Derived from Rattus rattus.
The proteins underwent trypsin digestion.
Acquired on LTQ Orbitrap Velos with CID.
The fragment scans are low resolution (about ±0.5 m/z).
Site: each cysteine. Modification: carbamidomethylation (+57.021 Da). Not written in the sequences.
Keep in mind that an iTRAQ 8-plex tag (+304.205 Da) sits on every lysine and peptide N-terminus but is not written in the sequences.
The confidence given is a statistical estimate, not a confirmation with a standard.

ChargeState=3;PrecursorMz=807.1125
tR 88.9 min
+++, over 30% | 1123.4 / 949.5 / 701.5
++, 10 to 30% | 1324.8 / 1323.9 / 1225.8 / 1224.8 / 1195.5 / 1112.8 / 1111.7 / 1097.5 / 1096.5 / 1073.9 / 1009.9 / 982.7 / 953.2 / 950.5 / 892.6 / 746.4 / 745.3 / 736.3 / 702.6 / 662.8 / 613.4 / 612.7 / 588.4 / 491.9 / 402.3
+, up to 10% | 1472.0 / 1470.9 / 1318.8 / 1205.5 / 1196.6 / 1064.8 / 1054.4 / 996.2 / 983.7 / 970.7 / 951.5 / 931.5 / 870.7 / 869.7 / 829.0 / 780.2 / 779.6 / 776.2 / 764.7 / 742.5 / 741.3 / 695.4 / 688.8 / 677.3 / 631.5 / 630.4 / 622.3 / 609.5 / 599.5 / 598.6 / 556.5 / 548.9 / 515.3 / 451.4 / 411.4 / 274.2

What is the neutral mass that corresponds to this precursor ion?
Subtract 1.00728 from the m/z and multiply the result by 3: 2418.316 Da.

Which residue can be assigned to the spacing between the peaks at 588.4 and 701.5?
A difference of 113.1 is observed; it matches leucine or isoleucine (L/I), residue mass 113.1.

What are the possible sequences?
LGILPALEIVM[+15.9949]GM[+15.9949]DDLQVR
Chance of being right: 0.99

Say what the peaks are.
y2+ 274.2, y3+ 402.3, y4+ 515.3, y5+ 630.4, y6+ 745.3, y7+ 892.6, y8+ 949.5, y9+ 1096.5, y9++ 548.9, y10+ 1195.5, b3+ 588.4, b4+ 701.5, b7+ 982.7, b7++ 491.9, b8+ 1111.7, b8++ 556.5, b9+ 1224.8, b9++ 612.7, b10+ 1323.9, b10++ 662.8, b11+ 1470.9, b11++ 736.3, b12++ 764.7, b15++ 953.2, b16++ 1009.9, b17++ 1073.9, b18++ 1123.4, b13-H2O++ 829.0, b17-H2O++ 1064.8, y5+ isotope 631.5, b4+ isotope 702.6, y6+ isotope 746.4, y8+ isotope 950.5, b7+ isotope 983.7, y9+ isotope 1097.5, b8+ isotope 1112.8, y10+ isotope 1196.6, b9+ isotope 1225.8, b11+ isotope 1472.0

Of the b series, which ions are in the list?
b3, b4, b7, b8, b9, b10, b11, b12, b15, b16, b17 and b18.

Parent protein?
RCG23322, isoform CRA_a (Ppp4r3b, A6JQA6, Rattus norvegicus), residues 362 to 380.

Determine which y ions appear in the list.
y2, y3, y4, y5, y6, y7, y8, y9 and y10.

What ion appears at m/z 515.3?
m/z 515.3 is due to y4+, that is, the last 4 residues (LQVR), charge 1+.